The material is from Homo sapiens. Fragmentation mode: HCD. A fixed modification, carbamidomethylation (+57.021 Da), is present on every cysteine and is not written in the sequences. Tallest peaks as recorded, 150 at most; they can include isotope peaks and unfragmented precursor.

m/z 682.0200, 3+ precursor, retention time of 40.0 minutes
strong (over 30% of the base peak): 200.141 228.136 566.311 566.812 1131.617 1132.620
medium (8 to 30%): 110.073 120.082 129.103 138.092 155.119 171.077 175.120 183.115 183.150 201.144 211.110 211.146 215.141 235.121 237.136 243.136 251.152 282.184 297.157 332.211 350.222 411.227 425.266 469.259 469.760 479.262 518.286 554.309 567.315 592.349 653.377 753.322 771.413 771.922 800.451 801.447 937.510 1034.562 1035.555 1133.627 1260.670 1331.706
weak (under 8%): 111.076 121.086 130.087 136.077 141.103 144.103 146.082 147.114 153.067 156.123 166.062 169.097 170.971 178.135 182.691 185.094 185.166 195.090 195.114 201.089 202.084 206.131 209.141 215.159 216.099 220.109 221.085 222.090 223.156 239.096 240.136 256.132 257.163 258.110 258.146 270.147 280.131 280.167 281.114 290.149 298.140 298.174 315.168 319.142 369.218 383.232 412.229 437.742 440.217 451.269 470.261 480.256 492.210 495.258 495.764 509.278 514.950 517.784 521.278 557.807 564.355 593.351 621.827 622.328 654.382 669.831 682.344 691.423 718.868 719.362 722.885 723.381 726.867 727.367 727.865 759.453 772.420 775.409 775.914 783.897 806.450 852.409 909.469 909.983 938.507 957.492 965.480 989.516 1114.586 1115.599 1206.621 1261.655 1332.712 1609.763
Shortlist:
1) NLSTSPLAEPPHFVEHIR: 90%
Mods: none | Chemical formula: C92H142N26O27 | Bonds covered: 12 of 17 | Observed mass: 2043.038 Da | Order not shown by the fragments: N1-L2, T4-L7, H16-I17
Marked peaks: immonium H at 110.073, immonium H M+1 at 111.076, immonium F at 120.082, immonium F M+1 at 121.086, y1 at 175.120, int(PL-CO) at 183.150, int(SP) at 185.094, int(PP) at 195.114, a2 at 200.141, int(AE) at 201.089, a2 M+1 at 201.144, b2-NH3 at 211.110, int(PL) at 211.146, int(HI-CO) at 223.156, b2 at 228.136, int(PH) at 235.121, int(HI) at 251.152, int(PLA) at 282.184, b3-H2O at 297.157, b3-NH3 at 298.140, b3 at 315.168, int(SPLA) at 369.218, int(PLAE) at 411.227, int(PLAE) M+1 at 412.229, y3 at 425.266, y7^2 at 469.259, y7^2 M+1 at 469.760, y7^2 M+2 at 470.261, int(VEHI) at 479.262, y8^2 at 517.784, y8^2 M+1 at 518.286, y4 at 554.309, y9^2 at 566.311, y9^2 M+1 at 566.812, y9^2 M+2 at 567.315, y10-H2O^2 at 621.827, y10-H2O^2 M+1 at 622.328, y5 at 653.377, y5 M+1 at 654.382, y6 at 800.451, y7 at 937.510, y7 M+1 at 938.507, y8 at 1034.562, y9-NH3 at 1114.586, y9 at 1131.617, y9 M+1 at 1132.620, y9 M+2 at 1133.627, y10 at 1260.670, y11 at 1331.706, y11 M+1 at 1332.712